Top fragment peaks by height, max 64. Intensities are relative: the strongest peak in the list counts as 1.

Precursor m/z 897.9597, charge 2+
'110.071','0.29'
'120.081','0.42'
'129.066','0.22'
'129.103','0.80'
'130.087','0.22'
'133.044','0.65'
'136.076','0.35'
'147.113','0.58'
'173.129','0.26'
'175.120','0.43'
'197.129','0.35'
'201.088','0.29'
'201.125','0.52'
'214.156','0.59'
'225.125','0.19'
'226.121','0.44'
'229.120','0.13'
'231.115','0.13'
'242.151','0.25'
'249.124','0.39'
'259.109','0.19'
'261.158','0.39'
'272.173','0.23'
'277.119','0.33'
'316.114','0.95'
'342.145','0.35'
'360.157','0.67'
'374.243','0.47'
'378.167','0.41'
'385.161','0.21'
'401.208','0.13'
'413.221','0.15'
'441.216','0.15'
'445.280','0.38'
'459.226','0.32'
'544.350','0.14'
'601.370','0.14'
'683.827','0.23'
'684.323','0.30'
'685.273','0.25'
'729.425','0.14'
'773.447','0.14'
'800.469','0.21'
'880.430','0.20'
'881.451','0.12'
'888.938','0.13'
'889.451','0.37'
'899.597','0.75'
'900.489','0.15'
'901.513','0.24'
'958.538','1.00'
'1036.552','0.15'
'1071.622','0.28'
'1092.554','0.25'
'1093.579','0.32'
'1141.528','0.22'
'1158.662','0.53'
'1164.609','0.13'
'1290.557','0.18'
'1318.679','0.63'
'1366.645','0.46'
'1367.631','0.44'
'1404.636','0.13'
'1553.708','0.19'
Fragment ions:
147.113 → y1 +K
374.243 → y4 +GAV
445.280 → y5 +A
544.350 → y6 +V
729.425 → y8 +NA
800.469 → y9 +A
901.513 → y10 +T
958.538 → y11 +G
1071.622 → y12 +I
1158.662 → y13 +S
1318.679 → y14 +C[+57.0215]
277.119 → b2 +EF
378.167 → b3 +T
129.103 → y1-H2O
130.087 → y1-NH3
259.109 → b2-H2O
360.157 → b3-H2O
459.226 → b4-H2O
1404.636 → b14-NH3
249.124 → a2
889.451 → p-NH3++
242.151 → internal AVA
120.081 → imm F
133.044 → imm C(cam)
First choice: EFTVC[+57.0215]SIGTANAVAGAVK [99%]
Molecular formula: C77H127N21O26S; Backbone bonds with an ion: 13 of 17; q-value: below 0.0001; From protein: Nuclear pore complex protein Nup160 (NUP160, Q12769); Neutral mass: 1793.905 Da

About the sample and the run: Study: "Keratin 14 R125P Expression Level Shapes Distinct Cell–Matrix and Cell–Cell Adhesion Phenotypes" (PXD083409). Source organism: Homo sapiens. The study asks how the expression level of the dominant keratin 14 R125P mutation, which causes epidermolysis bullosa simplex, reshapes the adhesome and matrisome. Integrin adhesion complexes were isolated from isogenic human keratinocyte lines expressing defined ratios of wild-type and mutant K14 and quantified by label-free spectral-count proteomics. Experimental condition: material: integrin adhesion complexes from keratinocytes; time: 72 h culture; extract: DTBP-crosslinked integrin adhesion complex isolation, in-gel trypsin digestion. Enzyme used for proteolysis: trypsin. Acquisition instrument: Q Exactive HF.